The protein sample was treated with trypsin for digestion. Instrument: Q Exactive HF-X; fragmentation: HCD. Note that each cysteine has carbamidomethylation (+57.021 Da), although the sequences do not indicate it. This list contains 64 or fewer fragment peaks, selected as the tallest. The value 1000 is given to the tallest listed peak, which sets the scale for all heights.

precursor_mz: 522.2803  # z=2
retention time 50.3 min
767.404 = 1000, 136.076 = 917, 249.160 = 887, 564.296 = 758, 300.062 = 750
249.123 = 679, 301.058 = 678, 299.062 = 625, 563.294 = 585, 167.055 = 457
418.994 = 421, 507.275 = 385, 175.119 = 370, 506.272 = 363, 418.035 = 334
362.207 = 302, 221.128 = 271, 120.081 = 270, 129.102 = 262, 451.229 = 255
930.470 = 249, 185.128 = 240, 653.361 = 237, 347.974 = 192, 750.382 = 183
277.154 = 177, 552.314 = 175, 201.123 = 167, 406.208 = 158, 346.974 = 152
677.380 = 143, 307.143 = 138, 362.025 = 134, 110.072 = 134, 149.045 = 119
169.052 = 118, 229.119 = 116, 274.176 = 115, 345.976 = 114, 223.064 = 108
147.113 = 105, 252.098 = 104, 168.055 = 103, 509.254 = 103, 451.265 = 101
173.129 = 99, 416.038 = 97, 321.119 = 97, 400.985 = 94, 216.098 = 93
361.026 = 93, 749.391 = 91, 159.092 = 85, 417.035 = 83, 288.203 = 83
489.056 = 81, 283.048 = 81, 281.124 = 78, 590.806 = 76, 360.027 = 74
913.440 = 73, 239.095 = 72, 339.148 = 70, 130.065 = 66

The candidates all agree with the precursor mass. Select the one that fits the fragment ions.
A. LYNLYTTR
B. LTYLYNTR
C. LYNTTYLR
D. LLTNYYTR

It is C, LYNTTYLR. Totals of matched b and y ions: 5 for A, 2 for B, 8 for C and 2 for D.

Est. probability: 0.99
Fragment matches: 175.119 (y1) | 288.203 (y2) | 451.265 (y3) | 552.314 (y4) | 653.361 (y5) | 767.404 (y6) | 930.470 (y7) | 277.154 (b2) | 749.391 (y6-H2O) | 750.382 (y6-NH3) | 913.440 (y7-NH3) | 249.160 (a2) | 136.076 (imm Y)